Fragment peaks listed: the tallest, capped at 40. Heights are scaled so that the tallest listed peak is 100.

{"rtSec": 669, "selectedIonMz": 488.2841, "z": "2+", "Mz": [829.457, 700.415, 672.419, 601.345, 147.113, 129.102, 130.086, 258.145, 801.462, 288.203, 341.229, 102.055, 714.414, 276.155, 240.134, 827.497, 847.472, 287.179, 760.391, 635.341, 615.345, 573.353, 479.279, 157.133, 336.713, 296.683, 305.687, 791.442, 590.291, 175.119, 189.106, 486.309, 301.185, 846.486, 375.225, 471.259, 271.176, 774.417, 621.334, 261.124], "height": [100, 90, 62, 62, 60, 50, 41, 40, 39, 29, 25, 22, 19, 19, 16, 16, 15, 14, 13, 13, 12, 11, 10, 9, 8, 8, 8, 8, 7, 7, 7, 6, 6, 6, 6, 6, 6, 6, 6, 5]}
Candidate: ALRPYVEK 99%
Formula: C45H74N12O12 | Error: -1.3 ppm | Explained intensity: 76% | From protein: Large ribosomal subunit protein bL17 (rplQ, B2UL54) | Residues: 43-50 | Protein's organism: Akkermansia muciniphila | Precursor neutral mass: 974.554 Da | Stretches of unproven order: A1-L2, P4-Y5
Labelled peaks:
829.457: b7+
700.415: b6+
672.419: a6+
601.345: b5+
147.113: y1+
129.102: y1-H2O+
130.086: y1-NH3+
258.145: y2-H2O+
801.462: a7+
341.229: b3+
102.055: imm E
276.155: y2+
635.341: y5+
573.353: a5+
479.279: prec-H2O++
157.133: a2+
791.442: y6+
375.225: y3+
774.417: y6-NH3+
261.124: int PY
Looks chimeric with: QGKNPLIVEGKGPK, charge 3, m/z 488.96; its peaks: y3+ 301.185, y6+ 615.345, y7+ 714.414, y8+ 827.497

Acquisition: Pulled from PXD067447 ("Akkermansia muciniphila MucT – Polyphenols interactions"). This one is from Akkermansia muciniphila ATCC BAA-835. Cleaved with trypsin. Mass spectrometer Orbitrap Exploris 480, fragmentation HCD.